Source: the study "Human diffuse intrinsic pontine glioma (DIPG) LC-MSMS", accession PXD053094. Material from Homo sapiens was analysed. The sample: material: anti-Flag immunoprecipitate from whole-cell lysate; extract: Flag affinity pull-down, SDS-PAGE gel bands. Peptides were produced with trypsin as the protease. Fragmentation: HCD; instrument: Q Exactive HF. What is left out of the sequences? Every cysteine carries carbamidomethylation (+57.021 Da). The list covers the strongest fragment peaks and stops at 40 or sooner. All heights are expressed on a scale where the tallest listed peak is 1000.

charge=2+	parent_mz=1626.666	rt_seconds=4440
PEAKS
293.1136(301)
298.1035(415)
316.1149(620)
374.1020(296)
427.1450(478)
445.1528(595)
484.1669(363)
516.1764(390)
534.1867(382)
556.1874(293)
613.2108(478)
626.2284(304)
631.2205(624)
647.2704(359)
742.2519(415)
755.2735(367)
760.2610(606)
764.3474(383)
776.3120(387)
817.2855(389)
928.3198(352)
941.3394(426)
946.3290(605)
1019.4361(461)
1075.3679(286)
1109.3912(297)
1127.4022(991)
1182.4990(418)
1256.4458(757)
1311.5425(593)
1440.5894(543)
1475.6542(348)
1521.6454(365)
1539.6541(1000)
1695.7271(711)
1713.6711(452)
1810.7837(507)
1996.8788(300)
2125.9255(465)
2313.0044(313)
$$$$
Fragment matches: y2-H2O (293.1136) | internal EGE-H2O (298.1035) | internal EGE (316.1149) | b3-H2O (374.1020) | b5-H2O (516.1764) | b5 (534.1867) | y5 (626.2284) | b6 (647.2704) | y6 (755.2735) | b7 (776.3120) | y8 (941.3394) | b9 (1019.4361) | y10-H2O (1109.3912) | y10 (1127.4022) | b10 (1182.4990) | y11 (1256.4458) | b11 (1311.5425) | b12 (1440.5894) | b13-CH4SO (1475.6542) | b13-H2O (1521.6454) | b13 (1539.6541) | y16 (1713.6711) | b16 (1810.7837) | b18 (1996.8788) | b19 (2125.9255)
Rank 1: EDM[Oxidation]AALEKDYEEVGVDSVEGEGEEEGEEY (99%)
Calculated mass: 3251.2984 Da; Matched intensity: 63%; Cleavages seen: 14 of 28; Measured neutral mass: 3251.317 Da; Order not fixed by the main ion series: E1-A5, K8-D9, G14-D16, S17-V18, G20-E21, G22-E23, E25-Y29